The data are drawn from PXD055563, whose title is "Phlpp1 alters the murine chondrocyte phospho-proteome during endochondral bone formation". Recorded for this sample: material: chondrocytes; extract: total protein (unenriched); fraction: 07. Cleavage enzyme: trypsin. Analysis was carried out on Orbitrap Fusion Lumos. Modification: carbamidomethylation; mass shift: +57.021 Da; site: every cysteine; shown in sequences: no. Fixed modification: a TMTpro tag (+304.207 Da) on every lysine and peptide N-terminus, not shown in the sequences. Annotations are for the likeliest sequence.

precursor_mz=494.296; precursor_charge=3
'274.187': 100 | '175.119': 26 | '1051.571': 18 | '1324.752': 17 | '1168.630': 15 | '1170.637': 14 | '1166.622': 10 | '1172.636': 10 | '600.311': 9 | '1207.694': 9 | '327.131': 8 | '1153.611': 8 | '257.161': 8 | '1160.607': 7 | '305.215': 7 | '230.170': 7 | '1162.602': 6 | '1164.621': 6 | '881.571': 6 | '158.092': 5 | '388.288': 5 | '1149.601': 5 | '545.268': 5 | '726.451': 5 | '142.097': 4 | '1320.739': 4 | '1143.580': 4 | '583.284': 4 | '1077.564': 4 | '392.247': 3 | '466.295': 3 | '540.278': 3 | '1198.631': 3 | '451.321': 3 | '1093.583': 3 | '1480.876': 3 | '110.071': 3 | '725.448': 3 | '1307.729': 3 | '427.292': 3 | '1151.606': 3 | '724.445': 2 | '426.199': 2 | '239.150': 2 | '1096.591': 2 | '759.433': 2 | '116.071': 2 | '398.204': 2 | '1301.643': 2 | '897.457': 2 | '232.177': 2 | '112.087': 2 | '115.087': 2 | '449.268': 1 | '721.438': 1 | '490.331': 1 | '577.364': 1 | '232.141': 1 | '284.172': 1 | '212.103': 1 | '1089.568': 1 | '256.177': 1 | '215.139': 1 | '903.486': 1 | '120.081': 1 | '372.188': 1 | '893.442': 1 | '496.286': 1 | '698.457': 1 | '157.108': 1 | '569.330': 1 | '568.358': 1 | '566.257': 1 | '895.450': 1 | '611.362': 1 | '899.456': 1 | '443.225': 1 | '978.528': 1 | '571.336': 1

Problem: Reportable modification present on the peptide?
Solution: The answer is no.

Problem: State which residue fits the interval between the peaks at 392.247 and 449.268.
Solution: Peak-to-peak difference 57.021; matches glycine (G), residue mass 57.021.

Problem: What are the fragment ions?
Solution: 112.087: imm(R-NH3), 157.108: y1-H2O, 158.092: y1-NH3, 175.119: y1, 212.103: internal PGG, 256.177: y2-H2O, 257.161: y2-NH3, 274.187: y2, 305.215: whole tag, 327.131: internal PGGD, 372.188: y3-NH3, 392.247: b1, 426.199: internal PGGDV, 449.268: b2, 490.331: internal GK, 583.284: y6-NH3, 600.311: y6, 881.571: b3, 1207.694: b7, 1480.876: precursor

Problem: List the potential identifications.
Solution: SGKPGGDVR
Chance of being right: 99%

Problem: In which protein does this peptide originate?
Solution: Succinyl-CoA:3-ketoacid coenzyme A transferase 1, mitochondrial (Oxct1, Q9D0K2), residues 294 to 302.

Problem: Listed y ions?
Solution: y1, y2 and y6.

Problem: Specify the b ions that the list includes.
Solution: b1, b2, b3 and b7.

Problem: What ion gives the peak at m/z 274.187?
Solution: The signal at m/z 274.187 is annotated y2: the last 2 residues (VR), charge 1+.